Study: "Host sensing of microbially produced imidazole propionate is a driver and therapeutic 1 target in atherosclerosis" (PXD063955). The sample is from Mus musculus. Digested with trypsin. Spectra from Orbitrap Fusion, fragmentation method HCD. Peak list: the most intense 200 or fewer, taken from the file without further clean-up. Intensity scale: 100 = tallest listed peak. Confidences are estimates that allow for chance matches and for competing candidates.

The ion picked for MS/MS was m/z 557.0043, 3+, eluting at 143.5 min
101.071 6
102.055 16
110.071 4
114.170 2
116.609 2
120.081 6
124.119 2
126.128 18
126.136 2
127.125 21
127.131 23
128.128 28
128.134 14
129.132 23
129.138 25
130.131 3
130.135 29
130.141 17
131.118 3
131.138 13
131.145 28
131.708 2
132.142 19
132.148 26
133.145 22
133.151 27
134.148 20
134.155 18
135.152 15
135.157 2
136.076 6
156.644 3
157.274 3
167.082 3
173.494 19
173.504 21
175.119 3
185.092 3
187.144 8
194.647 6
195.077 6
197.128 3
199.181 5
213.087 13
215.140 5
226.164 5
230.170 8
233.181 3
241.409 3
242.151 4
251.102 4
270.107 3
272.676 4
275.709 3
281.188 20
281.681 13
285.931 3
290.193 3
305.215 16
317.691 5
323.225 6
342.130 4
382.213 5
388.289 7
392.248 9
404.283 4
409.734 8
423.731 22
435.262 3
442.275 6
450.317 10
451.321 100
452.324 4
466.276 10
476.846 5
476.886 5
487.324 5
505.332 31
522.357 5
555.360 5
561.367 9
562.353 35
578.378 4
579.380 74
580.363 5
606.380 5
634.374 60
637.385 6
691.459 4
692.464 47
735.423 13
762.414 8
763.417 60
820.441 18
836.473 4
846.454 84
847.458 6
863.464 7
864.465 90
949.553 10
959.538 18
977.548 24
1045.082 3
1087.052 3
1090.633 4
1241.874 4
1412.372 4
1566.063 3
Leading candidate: (tmtpro)-SLEETIIQK(tmtpro) (confidence 99%)
Monoisotopic mass: 1667.9955 Da | Error: -2.6 ppm | Protein's organism: Mus musculus | Order taken from the database: none
Peak identities: y1 at 451.321, y1++ at 226.164, y2 at 579.380, y2++ at 290.193, y3 at 692.464, b1 at 392.248, b2 at 505.332, b3 at 634.374, b4 at 763.417, b5 at 864.465, b6 at 977.548, b7 at 1090.633, y2-H2O at 561.367, y2-NH3 at 562.353, y2-NH3++ at 281.681, b2-H2O at 487.324, b5-H2O at 846.454, b6-H2O at 959.538, a3 at 606.380, a4 at 735.423, a5 at 836.473, a6 at 949.553, int(TI-CO) at 187.144, int(TI-H2O) at 197.128, int(TI) at 215.140, int(IQ) at 242.151, imm Q at 101.071, imm E at 102.055, cleaved tag at 305.215, reporter at 126.128, reporter at 126.136, reporter at 127.125, reporter at 127.131, reporter at 128.128, reporter at 128.134, reporter at 129.132, reporter at 129.138, reporter at 130.131, reporter at 130.135, reporter at 130.141, reporter at 131.138, reporter at 131.145, reporter at 132.142, reporter at 132.148, reporter at 133.145, reporter at 133.151, reporter at 134.148, reporter at 134.155, reporter at 135.152, reporter at 135.157, y1 isotope at 452.324, b5-H2O isotope at 847.458